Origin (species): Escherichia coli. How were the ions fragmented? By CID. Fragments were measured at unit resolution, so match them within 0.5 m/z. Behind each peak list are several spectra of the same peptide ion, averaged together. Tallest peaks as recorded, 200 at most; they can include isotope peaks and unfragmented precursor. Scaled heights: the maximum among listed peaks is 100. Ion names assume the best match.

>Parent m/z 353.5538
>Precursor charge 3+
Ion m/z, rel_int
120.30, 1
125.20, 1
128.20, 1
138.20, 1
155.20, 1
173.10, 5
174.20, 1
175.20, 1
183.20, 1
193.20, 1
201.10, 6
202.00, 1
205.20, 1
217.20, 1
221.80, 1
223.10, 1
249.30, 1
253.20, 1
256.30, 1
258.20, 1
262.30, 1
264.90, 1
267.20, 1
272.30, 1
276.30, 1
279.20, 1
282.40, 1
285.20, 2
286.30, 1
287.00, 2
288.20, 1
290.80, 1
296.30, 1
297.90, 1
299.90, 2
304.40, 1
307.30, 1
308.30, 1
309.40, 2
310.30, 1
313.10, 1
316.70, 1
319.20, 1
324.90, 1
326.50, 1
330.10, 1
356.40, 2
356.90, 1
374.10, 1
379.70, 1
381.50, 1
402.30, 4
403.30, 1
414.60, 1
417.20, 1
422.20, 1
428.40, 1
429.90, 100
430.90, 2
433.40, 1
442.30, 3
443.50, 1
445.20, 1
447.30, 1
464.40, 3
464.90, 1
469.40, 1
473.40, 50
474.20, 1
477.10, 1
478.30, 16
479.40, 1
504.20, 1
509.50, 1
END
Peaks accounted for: 201.10: b2; 429.90: y7²⁺; 442.30: y4; 464.40: y8-H2O²⁺; 473.40: y8²⁺
Potential peptides:
1. LSFIRPGLR (prob. 99%)
Theoretical neutral mass: 1057.6396 Da
Source protein: Shikimate dehydrogenase (NADP(+)) (aroE, P15770)
Taxon: Escherichia coli
Order taken from the database: F3-R5, P6-R9